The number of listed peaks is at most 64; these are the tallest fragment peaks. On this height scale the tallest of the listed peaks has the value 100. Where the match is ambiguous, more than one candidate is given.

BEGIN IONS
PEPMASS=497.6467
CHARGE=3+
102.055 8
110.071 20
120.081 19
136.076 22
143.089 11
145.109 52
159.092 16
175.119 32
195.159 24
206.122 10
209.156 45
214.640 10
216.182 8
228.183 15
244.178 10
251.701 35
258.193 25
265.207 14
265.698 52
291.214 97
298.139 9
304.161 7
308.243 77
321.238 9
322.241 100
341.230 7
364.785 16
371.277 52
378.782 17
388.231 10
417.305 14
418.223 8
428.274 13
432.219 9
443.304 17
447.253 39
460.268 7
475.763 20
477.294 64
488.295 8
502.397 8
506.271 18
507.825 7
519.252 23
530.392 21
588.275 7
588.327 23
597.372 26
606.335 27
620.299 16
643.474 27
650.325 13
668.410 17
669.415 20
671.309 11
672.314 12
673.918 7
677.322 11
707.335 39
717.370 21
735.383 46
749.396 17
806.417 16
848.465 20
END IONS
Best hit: (+144.10)-K(+144.10)ILIEEWK(+144.10) [0.99]
Mods: an iTRAQ 4-plex tag on the N-terminus, an iTRAQ 4-plex tag on K1 and an iTRAQ 4-plex tag on K8
Chemical formula: C63[13C]9H119N14[15N]3O16
Share of listed intensity explained: 46%
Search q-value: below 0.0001
Organism: Mus musculus
Neutral mass: 1489.918 Da
Residues the ladder does not order: none
Peak annotations:
291.214 → y1
477.294 → y2
606.335 → y3
735.383 → y4
848.465 → y5
417.305 → b1
209.156 → b1^2
530.392 → b2
265.698 → b2^2
643.474 → b3
322.241 → b3^2
378.782 → b4^2
443.304 → b5^2
507.825 → b6^2
460.268 → y2-NH3
588.327 → y3-H2O
717.370 → y4-H2O
502.397 → a2
102.055 → Imm-E
159.092 → Imm-W
145.109 → tag ion

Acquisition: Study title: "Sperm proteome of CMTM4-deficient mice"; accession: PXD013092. The sample originates from Mus musculus. Conditions of this sample: material: sperm; itraq mix: Cmtm4 knockout and wild type. The digestion used trypsin. Acquired on Q Exactive.